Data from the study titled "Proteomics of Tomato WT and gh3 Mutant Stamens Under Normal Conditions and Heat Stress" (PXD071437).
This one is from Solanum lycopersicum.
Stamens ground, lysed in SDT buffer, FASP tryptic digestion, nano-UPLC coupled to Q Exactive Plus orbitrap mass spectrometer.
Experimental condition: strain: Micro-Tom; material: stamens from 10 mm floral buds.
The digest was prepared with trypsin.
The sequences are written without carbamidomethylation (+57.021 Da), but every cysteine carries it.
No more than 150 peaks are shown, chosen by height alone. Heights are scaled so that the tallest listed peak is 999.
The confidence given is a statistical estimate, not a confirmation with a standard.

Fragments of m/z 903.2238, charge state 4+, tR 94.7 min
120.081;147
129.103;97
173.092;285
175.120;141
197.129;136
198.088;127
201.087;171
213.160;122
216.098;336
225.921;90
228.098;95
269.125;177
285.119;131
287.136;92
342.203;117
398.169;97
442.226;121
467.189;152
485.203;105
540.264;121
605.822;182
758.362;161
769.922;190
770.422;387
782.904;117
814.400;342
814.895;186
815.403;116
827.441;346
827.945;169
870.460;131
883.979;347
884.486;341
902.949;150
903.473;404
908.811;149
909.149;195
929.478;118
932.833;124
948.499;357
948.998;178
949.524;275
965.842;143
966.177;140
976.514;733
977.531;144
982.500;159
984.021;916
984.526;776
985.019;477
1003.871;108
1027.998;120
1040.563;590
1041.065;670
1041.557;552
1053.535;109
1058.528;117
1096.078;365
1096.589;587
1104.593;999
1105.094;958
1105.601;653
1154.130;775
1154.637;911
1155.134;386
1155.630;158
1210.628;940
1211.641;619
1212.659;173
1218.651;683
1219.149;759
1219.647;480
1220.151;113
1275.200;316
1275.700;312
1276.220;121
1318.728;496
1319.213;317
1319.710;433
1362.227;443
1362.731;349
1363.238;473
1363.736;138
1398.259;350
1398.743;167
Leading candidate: EASQSVLTASSLEVQLAELDSLKPHPYGTLQAAR [secure, 99%]
PTMs: none | Molecular formula: C157H257N43O54 | Calculated monoisotopic mass: 3608.8686 Da | Error: -0.7 ppm | Intensity explained: 75% | Backbone bonds with an ion: 17 of 33 | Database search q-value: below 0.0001 | From protein: Peroxisomal nicotinamide adenine dinucleotide carrier (A0A3Q7GN39) | Location: 161-194 | Measured neutral mass: 3608.866 Da | Order not shown by the fragments: E1-A2, S3-L7, T8-A9, S21-K23, P24-H25, P26-A33
Interpreted peaks:
173.092: a2
175.120: y1
198.088: int SQ-H2O
201.087: b2
213.160: int VL
216.098: int SQ
269.125: int ASQ-H2O
287.136: int ASQ
342.203: int LEV
398.169: b4-H2O
485.203: b5-H2O
605.822: y11(2+)
769.922: y14(2+)
827.441: y15(2+)
827.945: y15(2+) isotope
883.979: y16(2+)
884.486: y16(2+) isotope
948.499: y17(2+)
948.998: y17(2+) isotope
965.842: y27(3+)
966.177: y27(3+) isotope
976.514: y9
984.021: y18(2+)
984.526: y18(2+) isotope
985.019: y18(2+) 2nd isotope
1040.563: y19(2+)
1041.065: y19(2+) isotope
1096.078: y20-NH3(2+)
1096.589: y20-NH3(2+) isotope
1104.593: y20(2+)
1105.094: y20(2+) isotope
1105.601: y20(2+) 2nd isotope
1154.130: y21(2+)
1154.637: y21(2+) isotope
1155.134: y21(2+) 2nd isotope
1155.630: y21(2+) 3rd isotope
1210.628: y11
1211.641: y11 isotope
1218.651: y22(2+)
1219.149: y22(2+) isotope
1219.647: y22(2+) 2nd isotope
1220.151: y22(2+) 3rd isotope
1275.200: y23(2+)
1275.700: y23(2+) isotope
1318.728: y24(2+)
1362.227: y25(2+)
1362.731: y25(2+) isotope
1363.238: y25(2+) 2nd isotope
1363.736: y25(2+) 3rd isotope